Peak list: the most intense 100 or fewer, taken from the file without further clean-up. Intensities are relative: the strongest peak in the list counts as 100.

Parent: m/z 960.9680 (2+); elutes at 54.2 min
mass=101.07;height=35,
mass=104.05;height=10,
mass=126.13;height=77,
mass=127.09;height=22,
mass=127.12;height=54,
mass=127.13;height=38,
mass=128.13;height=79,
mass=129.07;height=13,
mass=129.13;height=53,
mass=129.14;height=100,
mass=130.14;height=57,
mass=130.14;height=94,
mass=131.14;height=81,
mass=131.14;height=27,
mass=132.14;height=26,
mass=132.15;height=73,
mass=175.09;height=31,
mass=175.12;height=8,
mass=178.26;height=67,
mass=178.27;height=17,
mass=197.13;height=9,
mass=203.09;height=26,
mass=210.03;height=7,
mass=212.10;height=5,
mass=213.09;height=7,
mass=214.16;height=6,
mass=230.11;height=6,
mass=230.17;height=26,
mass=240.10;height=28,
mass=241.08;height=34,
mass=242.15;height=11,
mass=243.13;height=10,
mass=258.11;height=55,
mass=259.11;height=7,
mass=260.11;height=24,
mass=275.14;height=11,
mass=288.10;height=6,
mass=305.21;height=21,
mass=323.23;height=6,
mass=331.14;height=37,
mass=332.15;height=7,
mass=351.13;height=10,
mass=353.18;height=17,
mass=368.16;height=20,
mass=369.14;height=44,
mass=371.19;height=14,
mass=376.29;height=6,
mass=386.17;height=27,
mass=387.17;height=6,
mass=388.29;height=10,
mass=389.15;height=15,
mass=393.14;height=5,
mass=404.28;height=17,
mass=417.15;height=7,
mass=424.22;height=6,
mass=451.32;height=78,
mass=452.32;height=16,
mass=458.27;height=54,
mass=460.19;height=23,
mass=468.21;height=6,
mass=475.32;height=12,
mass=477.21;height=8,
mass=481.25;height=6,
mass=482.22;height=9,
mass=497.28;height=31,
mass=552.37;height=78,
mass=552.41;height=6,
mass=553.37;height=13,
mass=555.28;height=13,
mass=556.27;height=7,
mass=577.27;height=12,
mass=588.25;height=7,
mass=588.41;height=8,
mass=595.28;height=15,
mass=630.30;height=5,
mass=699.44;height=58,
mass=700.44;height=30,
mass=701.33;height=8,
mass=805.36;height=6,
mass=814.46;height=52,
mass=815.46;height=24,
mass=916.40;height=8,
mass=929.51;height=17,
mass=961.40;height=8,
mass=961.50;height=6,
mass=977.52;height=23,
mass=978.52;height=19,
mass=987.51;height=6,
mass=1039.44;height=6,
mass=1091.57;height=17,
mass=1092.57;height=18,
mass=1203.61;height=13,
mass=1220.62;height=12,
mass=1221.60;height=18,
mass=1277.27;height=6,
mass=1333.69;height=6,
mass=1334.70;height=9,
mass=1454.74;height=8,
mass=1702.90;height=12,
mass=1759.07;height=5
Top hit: AMQEQLENYDFTK[+304.2071] - very high, 99%
Modified residues: a TMTpro tag on K13
Precursor error: -2.4 ppm
Cleavages seen: 11 of 12
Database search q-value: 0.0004
Source protein: EH domain-containing protein 4 (Ehd4, Q9EQP2)
Protein's organism: Mus musculus
Observed mass: 1919.921 Da
Order taken from the database: A1-M2
Interpreted peaks:
m/z 129.14: reporter ion
m/z 130.14: reporter ion
m/z 131.14: reporter ion
m/z 128.13: reporter ion
m/z 451.32: y1
m/z 552.37: y2
m/z 126.13: reporter ion
m/z 132.15: reporter ion
m/z 699.44: y3
m/z 130.14: reporter ion
m/z 127.12: reporter ion
m/z 129.13: reporter ion
m/z 814.46: y4
m/z 127.13: reporter ion
m/z 331.14: b3
m/z 101.07: imm(Q)
m/z 175.09: a2
m/z 700.44: y3 13C
m/z 386.17: int QEQ
m/z 131.14: reporter ion
m/z 203.09: b2
m/z 132.14: reporter ion
m/z 815.46: y4 13C
m/z 460.19: b4
m/z 977.52: y5
m/z 305.21: cleaved tag
m/z 368.16: int QEQ-H2O
m/z 978.52: y5 13C
m/z 1092.57: y6 13C
m/z 353.18: int EQL-H2O
m/z 1091.57: y6
m/z 452.32: y1 13C
m/z 389.15: int MQE
m/z 371.19: int EQL
m/z 553.37: y2 13C
m/z 1220.62: y7
m/z 104.05: imm(M)
m/z 1334.70: y8 13C
m/z 701.33: b6
m/z 332.15: b3 13C
m/z 588.25: b5
m/z 387.17: int QEQ 13C
m/z 1333.69: y8
m/z 393.14: int NYD

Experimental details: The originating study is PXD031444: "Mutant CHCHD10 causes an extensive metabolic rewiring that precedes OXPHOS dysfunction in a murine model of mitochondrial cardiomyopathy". Sample from Mus musculus. Sample conditions: material: heart. Digestion protease: trypsin. Spectra from Orbitrap Fusion Lumos, fragmentation method HCD.